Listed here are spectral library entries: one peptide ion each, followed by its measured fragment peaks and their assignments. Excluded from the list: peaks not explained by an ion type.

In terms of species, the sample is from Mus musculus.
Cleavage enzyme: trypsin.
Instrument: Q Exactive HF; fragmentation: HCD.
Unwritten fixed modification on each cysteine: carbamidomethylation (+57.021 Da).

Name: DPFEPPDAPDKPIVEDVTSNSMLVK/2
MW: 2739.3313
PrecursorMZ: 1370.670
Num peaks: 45
120.080 17 F immonium
129.102 5 y1-18
147.112 5 y1
185.091 4 a2
213.086 10 b2
217.132 3 PF-28 internal
245.127 4 PF internal
246.180 6 y2
277.117 3 FE internal
310.138 14 PPD internal
341.180 4 PDK internal
342.145 5 b3-18
359.264 8 y3
360.154 15 b3
374.170 7 PFE internal
381.175 18 PPDA internal
461.201 4 a4
489.196 22 b4
490.303 4 y4
496.202 5 PDAPD internal
577.335 4 y5
586.247 4 b5
593.255 13 PPDAPD internal
778.409 4 y7
869.363 12 b8
879.456 5 y8
972.010 4 y18^2
972.509 8 y18^2 isotope
978.527 6 y9
1126.573 41 y21^2
1127.074 100 y21^2 isotope
1182.585 4 y22-17^2
1222.594 4 y11
1313.154 7 y24^2
1362.165 5 precursor-17^2
1531.797 11 y14
1532.801 12 y14 isotope
1659.894 5 y15
1660.893 6 y15 isotope
1871.970 8 y17
1872.974 12 y17 isotope
1943.003 4 y18
1944.012 7 y18 isotope
2252.155 3 y21
2253.143 8 y21 isotope
Conf.: near certain